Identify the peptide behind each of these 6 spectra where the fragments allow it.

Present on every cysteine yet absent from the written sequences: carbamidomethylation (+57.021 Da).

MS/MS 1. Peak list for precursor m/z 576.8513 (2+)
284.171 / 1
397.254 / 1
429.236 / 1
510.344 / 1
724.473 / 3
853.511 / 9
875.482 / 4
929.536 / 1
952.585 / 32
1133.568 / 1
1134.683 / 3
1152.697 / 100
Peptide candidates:
  TVVEK(hib)LLHK: 0.90
Modified residues: hydroxyisobutyrylation on K5
Theoretical neutral mass: 1151.6914 Da
Observed mass: 1151.688 Da
Stretches of unproven order: T1-V2, H8-K9
Annotation:
284.171 / 1 y2
397.254 / 1 y3
429.236 / 1 b4
510.344 / 1 y4
724.473 / 3 y5
853.511 / 9 y6
875.482 / 4 unassigned
929.536 / 1 unassigned
952.585 / 32 y7
1133.568 / 1 unassigned
1134.683 / 3 unassigned
1152.697 / 100 precursor

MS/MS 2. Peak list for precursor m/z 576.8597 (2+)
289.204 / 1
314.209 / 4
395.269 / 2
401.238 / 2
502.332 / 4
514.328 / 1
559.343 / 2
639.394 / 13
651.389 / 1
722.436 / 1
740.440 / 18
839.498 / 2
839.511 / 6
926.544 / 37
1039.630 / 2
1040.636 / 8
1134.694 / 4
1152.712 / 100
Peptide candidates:
  LLSVTHK(hib)LR: 0.90
Modified residues: hydroxyisobutyrylation on K7
Theoretical neutral mass: 1151.7026 Da
Observed mass: 1151.705 Da
Stretches of unproven order: K7-R9
Annotation:
289.204 / 1 unassigned
314.209 / 4 b3
395.269 / 2 b4-H2O
401.238 / 2 int(LSVT)
502.332 / 4 y3
514.328 / 1 b5
559.343 / 2 unassigned
639.394 / 13 y4
651.389 / 1 b6
722.436 / 1 y5-H2O
740.440 / 18 y5
839.498 / 2 unassigned
839.511 / 6 y6
926.544 / 37 y7
1039.630 / 2 y8
1040.636 / 8 unassigned
1134.694 / 4 unassigned
1152.712 / 100 precursor

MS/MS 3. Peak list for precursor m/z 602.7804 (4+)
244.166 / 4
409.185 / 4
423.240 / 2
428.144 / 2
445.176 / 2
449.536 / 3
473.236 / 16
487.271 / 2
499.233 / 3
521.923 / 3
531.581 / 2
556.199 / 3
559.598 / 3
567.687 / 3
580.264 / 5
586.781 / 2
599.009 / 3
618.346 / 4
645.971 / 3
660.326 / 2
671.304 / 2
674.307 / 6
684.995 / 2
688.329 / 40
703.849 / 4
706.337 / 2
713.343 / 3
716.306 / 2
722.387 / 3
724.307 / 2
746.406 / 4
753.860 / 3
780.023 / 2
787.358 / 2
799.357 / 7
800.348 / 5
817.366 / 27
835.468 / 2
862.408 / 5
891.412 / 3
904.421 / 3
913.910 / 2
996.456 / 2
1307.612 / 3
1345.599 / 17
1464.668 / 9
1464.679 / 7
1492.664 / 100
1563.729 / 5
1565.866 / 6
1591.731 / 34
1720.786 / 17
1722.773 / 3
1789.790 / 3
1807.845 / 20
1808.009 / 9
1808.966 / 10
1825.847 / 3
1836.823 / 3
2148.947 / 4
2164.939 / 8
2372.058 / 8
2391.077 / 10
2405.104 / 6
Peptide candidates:
  ASDSK(hib)HFHYWFVESQNDPK: 0.85
Modified residues: hydroxyisobutyrylation on K5
Theoretical neutral mass: 2407.0869 Da
Observed mass: 2407.092 Da
Stretches of unproven order: A1-H8, N16-D17, P18-K19
Annotation:
244.166 / 4 y2
409.185 / 4 y7++
423.240 / 2 unassigned
428.144 / 2 unassigned
445.176 / 2 unassigned
449.536 / 3 unassigned
473.236 / 16 y4
487.271 / 2 unassigned
499.233 / 3 unassigned
521.923 / 3 unassigned
531.581 / 2 unassigned
556.199 / 3 unassigned
559.598 / 3 unassigned
567.687 / 3 unassigned
580.264 / 5 b9++
586.781 / 2 unassigned
599.009 / 3 unassigned
618.346 / 4 unassigned
645.971 / 3 b15+++
660.326 / 2 unassigned
671.304 / 2 y6-NH3
674.307 / 6 unassigned
684.995 / 2 unassigned
688.329 / 40 y6
703.849 / 4 unassigned
706.337 / 2 unassigned
713.343 / 3 unassigned
716.306 / 2 unassigned
722.387 / 3 unassigned
724.307 / 2 unassigned
746.406 / 4 unassigned
753.860 / 3 unassigned
780.023 / 2 unassigned
787.358 / 2 b12-H2O++
799.357 / 7 y7-H2O
800.348 / 5 y7-NH3
817.366 / 27 y7
835.468 / 2 unassigned
862.408 / 5 unassigned
891.412 / 3 unassigned
904.421 / 3 b14++
913.910 / 2 unassigned
996.456 / 2 b8
1307.612 / 3 unassigned
1345.599 / 17 b10
1464.668 / 9 a11
1464.679 / 7 unassigned
1492.664 / 100 b11
1563.729 / 5 unassigned
1565.866 / 6 unassigned
1591.731 / 34 b12
1720.786 / 17 b13
1722.773 / 3 unassigned
1789.790 / 3 b14-H2O
1807.845 / 20 unassigned
1808.009 / 9 unassigned
1808.966 / 10 unassigned
1825.847 / 3 unassigned
1836.823 / 3 unassigned
2148.947 / 4 unassigned
2164.939 / 8 b17
2372.058 / 8 unassigned
2391.077 / 10 unassigned
2405.104 / 6 unassigned

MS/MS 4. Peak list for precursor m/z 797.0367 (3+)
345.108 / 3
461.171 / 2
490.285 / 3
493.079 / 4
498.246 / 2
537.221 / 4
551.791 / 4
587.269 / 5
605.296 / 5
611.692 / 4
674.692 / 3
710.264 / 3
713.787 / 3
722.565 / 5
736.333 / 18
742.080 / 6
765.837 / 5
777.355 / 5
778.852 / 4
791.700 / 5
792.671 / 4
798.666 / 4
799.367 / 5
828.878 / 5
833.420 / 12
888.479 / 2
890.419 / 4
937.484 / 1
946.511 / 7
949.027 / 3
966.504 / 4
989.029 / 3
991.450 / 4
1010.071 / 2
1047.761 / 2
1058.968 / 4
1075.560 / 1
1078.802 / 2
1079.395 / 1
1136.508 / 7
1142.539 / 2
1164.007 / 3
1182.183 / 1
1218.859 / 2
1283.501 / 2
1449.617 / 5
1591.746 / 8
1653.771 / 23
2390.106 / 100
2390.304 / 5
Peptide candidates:
  FKDDVMPGTYCEIDLDK(hib)EK: 0.40
Observed mass: 2388.088 Da
Annotation:
345.108 / 3 unassigned
461.171 / 2 int(DDVM)
490.285 / 3 y3
493.079 / 4 unassigned
498.246 / 2 unassigned
537.221 / 4 unassigned
551.791 / 4 unassigned
587.269 / 5 unassigned
605.296 / 5 b5
611.692 / 4 unassigned
674.692 / 3 unassigned
710.264 / 3 unassigned
713.787 / 3 b12-NH3++
722.565 / 5 unassigned
736.333 / 18 b6
742.080 / 6 unassigned
765.837 / 5 unassigned
777.355 / 5 unassigned
778.852 / 4 b13++
791.700 / 5 unassigned
792.671 / 4 unassigned
798.666 / 4 unassigned
799.367 / 5 unassigned
828.878 / 5 unassigned
833.420 / 12 y6
888.479 / 2 unassigned
890.419 / 4 b8
937.484 / 1 unassigned
946.511 / 7 y7
949.027 / 3 unassigned
966.504 / 4 unassigned
989.029 / 3 unassigned
991.450 / 4 b9
1010.071 / 2 unassigned
1047.761 / 2 unassigned
1058.968 / 4 unassigned
1075.560 / 1 y8
1078.802 / 2 unassigned
1079.395 / 1 unassigned
1136.508 / 7 b10-H2O
1142.539 / 2 unassigned
1164.007 / 3 unassigned
1182.183 / 1 unassigned
1218.859 / 2 unassigned
1283.501 / 2 unassigned
1449.617 / 5 unassigned
1591.746 / 8 unassigned
1653.771 / 23 y13
2390.106 / 100 unassigned
2390.304 / 5 unassigned

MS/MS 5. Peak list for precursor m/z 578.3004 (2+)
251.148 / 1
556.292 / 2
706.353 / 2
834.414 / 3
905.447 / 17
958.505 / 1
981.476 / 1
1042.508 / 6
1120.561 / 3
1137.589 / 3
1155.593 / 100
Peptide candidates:
  LHAQK(hib)AMDR: 0.85
Modified residues: hydroxyisobutyrylation on K5
Theoretical neutral mass: 1154.5866 Da
Observed mass: 1154.586 Da
Stretches of unproven order: K5-D8
Annotation:
251.148 / 1 b2
556.292 / 2 unassigned
706.353 / 2 y5
834.414 / 3 y6
905.447 / 17 y7
958.505 / 1 unassigned
981.476 / 1 b8
1042.508 / 6 y8
1120.561 / 3 unassigned
1137.589 / 3 unassigned
1155.593 / 100 precursor

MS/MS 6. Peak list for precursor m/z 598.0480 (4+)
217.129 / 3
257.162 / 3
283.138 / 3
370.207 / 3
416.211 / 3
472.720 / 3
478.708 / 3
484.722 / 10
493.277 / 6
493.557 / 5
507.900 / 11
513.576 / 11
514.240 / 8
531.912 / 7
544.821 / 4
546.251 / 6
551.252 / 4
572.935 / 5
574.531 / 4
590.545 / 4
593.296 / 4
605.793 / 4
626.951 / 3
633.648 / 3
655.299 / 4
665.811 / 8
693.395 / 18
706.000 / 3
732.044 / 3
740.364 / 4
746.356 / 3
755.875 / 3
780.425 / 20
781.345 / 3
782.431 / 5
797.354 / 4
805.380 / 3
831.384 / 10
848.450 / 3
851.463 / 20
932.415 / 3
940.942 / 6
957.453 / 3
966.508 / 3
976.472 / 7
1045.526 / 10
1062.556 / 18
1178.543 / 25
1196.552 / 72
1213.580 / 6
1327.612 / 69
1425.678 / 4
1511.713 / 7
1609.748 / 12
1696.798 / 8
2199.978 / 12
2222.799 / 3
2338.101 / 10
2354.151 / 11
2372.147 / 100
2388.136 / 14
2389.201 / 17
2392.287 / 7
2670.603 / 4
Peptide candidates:
  HEEAPGHRPTTNPNASK(lac)FAQK: 0.40
Observed mass: 2388.163 Da
Annotation:
217.129 / 3 unassigned
257.162 / 3 y2-H2O
283.138 / 3 unassigned
370.207 / 3 unassigned
416.211 / 3 unassigned
472.720 / 3 unassigned
478.708 / 3 unassigned
484.722 / 10 unassigned
493.277 / 6 y4
493.557 / 5 unassigned
507.900 / 11 unassigned
513.576 / 11 b14+++
514.240 / 8 unassigned
531.912 / 7 unassigned
544.821 / 4 unassigned
546.251 / 6 unassigned
551.252 / 4 unassigned
572.935 / 5 unassigned
574.531 / 4 unassigned
590.545 / 4 unassigned
593.296 / 4 unassigned
605.793 / 4 unassigned
626.951 / 3 unassigned
633.648 / 3 unassigned
655.299 / 4 b12-H2O++
665.811 / 8 unassigned
693.395 / 18 y5
706.000 / 3 unassigned
732.044 / 3 unassigned
740.364 / 4 unassigned
746.356 / 3 unassigned
755.875 / 3 unassigned
780.425 / 20 y6
781.345 / 3 unassigned
782.431 / 5 unassigned
797.354 / 4 unassigned
805.380 / 3 b15++
831.384 / 10 unassigned
848.450 / 3 unassigned
851.463 / 20 y7
932.415 / 3 unassigned
940.942 / 6 unassigned
957.453 / 3 unassigned
966.508 / 3 unassigned
976.472 / 7 unassigned
1045.526 / 10 y9-NH3
1062.556 / 18 y9
1178.543 / 25 unassigned
1196.552 / 72 b11-NH3
1213.580 / 6 b11
1327.612 / 69 b12
1425.678 / 4 unassigned
1511.713 / 7 unassigned
1609.748 / 12 b15
1696.798 / 8 b16
2199.978 / 12 unassigned
2222.799 / 3 unassigned
2338.101 / 10 unassigned
2354.151 / 11 unassigned
2372.147 / 100 unassigned
2388.136 / 14 unassigned
2389.201 / 17 unassigned
2392.287 / 7 unassigned
2670.603 / 4 unassigned

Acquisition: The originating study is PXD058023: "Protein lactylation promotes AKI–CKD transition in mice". Species sampled: Mus musculus. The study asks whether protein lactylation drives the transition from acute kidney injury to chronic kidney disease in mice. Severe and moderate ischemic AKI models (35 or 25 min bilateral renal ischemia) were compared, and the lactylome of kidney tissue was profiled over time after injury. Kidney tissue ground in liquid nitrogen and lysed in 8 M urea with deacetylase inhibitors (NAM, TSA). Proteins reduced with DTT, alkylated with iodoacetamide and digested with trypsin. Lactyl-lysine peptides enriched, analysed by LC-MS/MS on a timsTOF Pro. The proteins were cleaved with trypsin. The mass spectrometer was timsTOF Pro. The peak lists were processed by MaxQuant, which moves fragments of known charge to their 1+ m/z.